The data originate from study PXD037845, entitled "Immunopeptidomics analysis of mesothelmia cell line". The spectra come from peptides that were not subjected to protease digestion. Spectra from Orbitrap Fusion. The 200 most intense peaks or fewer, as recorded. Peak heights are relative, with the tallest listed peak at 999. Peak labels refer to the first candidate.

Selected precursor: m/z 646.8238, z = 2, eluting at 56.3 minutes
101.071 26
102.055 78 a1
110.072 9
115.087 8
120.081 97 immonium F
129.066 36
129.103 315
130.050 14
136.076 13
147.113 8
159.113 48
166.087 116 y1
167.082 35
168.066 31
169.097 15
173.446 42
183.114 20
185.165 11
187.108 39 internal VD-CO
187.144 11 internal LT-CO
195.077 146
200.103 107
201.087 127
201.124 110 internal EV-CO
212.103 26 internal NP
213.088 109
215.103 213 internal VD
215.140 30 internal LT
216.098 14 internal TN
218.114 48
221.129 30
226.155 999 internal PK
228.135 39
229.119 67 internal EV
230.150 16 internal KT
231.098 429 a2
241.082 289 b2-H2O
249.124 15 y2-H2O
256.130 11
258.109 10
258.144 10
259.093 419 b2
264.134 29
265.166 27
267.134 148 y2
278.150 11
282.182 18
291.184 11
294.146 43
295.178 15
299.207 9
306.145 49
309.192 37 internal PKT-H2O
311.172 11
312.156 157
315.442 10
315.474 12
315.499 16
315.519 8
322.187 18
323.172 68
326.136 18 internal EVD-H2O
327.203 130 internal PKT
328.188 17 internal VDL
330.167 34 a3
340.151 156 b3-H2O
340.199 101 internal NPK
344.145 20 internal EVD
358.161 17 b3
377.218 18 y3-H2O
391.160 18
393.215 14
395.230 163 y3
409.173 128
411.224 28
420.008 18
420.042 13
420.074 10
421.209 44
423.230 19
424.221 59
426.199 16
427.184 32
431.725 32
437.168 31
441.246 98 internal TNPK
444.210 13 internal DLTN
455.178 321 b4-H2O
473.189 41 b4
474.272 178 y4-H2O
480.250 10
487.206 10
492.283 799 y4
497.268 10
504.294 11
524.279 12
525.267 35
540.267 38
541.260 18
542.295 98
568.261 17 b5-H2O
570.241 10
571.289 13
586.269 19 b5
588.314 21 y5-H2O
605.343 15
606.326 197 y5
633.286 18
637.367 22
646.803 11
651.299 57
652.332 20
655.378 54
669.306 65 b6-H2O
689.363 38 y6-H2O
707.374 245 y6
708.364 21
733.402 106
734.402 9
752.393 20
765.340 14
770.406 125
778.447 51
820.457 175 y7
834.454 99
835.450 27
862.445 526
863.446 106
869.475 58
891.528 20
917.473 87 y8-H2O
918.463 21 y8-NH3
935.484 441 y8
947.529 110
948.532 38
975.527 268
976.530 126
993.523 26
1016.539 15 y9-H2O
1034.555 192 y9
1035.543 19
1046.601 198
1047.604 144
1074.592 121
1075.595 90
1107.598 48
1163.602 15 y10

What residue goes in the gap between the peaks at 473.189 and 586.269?
Delta = 113.080; match: leucine or isoleucine (L/I) (residue mass 113.084).

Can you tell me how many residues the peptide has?
The peptide is 11 residues long.

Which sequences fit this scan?
EEVDLTNPKTF (0.99)